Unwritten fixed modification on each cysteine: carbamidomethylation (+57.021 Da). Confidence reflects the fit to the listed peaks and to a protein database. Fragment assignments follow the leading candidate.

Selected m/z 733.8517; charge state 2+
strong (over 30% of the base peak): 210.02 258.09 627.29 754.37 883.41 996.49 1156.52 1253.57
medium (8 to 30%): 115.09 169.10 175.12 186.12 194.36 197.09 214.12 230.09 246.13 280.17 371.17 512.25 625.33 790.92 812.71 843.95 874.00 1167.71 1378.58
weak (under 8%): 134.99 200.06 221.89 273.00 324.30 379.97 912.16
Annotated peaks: y1+ at 175.12, y4+ at 512.25, y5+ at 625.33, y6+ at 754.37, y7+ at 883.41, y8+ at 996.49, y9+ at 1156.52, y10+ at 1253.57, y10++ at 627.29, b2+ at 214.12, b2-NH3+ at 197.09, a2+ at 186.12, int(PC-CO) at 230.09, int(PC) at 258.09, int(PCL) at 371.17
Interpretation: VNPCLEELSSYR
Confidence: near certain, 99%
Calculated mass: 1465.6871 Da; Mass error: +1.2 ppm; Bond coverage: 8 of 11; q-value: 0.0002

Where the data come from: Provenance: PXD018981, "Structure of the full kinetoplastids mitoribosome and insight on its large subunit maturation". The study's record names Leishmania tarentolae and Trypanosoma cruzi cruzi. Digestion was done with trypsin. The measurements were made on Q Exactive.